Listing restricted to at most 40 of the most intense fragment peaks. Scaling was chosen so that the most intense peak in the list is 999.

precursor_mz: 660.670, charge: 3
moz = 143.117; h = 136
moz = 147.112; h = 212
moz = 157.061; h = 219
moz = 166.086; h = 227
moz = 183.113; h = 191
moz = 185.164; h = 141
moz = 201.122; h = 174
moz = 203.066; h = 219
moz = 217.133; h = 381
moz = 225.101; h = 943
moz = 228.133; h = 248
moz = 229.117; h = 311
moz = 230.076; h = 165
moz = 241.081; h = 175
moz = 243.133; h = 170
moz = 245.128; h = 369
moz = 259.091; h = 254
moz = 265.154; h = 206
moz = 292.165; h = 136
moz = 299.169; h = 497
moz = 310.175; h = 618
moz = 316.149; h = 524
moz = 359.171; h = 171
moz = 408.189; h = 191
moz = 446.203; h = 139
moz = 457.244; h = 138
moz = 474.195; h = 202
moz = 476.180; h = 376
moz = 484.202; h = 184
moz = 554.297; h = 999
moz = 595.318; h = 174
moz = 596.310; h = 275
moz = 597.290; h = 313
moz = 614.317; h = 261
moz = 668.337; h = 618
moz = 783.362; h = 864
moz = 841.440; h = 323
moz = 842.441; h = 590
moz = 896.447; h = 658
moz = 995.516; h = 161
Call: SDLLNALEEVIDNPFYK
Confidence: 99%
Modified residues: none | Molecular formula: C90H138N20O30 | Calculated mass: 1978.9888 Da | Backbone bonds with an ion: 11 of 16 | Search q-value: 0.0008
Peaks accounted for:
y1: 147.112
y2: 310.175
y3: 457.244
y4: 554.297
y5: 668.337
y6: 783.362
y7: 896.447
y8: 995.516
b2: 203.066
b3: 316.149
b6: 614.317
y2-H2O: 292.165
b6-NH3: 597.290
internal-DL-CO: 201.122
internal-PF-CO: 217.133
internal-LN: 228.133
internal-DL: 229.117
internal-DN: 230.076
internal-EE-H2O: 241.081
internal-LE: 243.133
internal-PF: 245.128
internal-EE: 259.091
internal-LNA: 299.169
internal-NPF: 359.171
internal-PFY: 408.189
internal-DNPF: 474.195

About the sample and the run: Runs compare knockout and wild-type samples across two acquisition batches. The later batch pairs liver and lung samples from individual knockout and wild-type animals; the earlier batch splits samples into H and L groups. Recorded for this sample: genotype: wild type. For digestion, trypsin was used. Acquired with HCD fragmentation.